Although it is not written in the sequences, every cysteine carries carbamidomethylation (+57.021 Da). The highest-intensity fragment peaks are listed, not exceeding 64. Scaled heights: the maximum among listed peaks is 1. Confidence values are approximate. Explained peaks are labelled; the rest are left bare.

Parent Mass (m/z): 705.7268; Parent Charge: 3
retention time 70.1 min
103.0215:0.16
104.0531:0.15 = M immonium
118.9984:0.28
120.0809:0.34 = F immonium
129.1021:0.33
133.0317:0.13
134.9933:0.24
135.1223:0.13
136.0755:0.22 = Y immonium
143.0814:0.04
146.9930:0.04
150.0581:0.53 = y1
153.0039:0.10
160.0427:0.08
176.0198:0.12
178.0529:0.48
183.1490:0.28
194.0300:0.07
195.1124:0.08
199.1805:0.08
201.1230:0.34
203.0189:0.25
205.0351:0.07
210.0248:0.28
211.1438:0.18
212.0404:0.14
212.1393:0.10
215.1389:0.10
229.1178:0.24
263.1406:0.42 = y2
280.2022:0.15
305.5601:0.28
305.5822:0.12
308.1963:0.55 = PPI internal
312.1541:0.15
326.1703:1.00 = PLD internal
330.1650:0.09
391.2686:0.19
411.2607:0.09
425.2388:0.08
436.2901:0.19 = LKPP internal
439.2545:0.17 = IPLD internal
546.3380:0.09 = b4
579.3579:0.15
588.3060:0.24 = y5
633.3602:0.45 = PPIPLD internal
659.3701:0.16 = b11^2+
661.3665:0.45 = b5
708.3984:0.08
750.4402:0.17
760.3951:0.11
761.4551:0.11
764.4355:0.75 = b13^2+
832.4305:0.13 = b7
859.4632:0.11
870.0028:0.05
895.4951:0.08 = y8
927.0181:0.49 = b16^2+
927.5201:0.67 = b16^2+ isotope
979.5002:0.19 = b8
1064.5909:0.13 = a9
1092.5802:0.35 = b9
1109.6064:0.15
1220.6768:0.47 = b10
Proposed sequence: YLRLDGNFLKPPIPLDLM (confidence 99%)
Theoretical neutral mass: 2114.1598 Da
Error: -0.6 ppm
Explained intensity: 56%
Bond coverage: 10 of 17
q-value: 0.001
Neutral mass: 2114.159 Da
Order taken from the database: Y1-L4, G6-N7, P12-I13, P14-D16

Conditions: Taxon: Mus musculus. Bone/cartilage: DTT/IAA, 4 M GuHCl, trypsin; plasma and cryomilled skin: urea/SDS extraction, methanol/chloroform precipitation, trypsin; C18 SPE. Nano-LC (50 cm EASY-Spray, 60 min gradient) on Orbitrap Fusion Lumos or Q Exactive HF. Experimental condition: treatment: pulsed SILAC heavy lysine diet. Proteolysis: trypsin. Ions fragmented via HCD.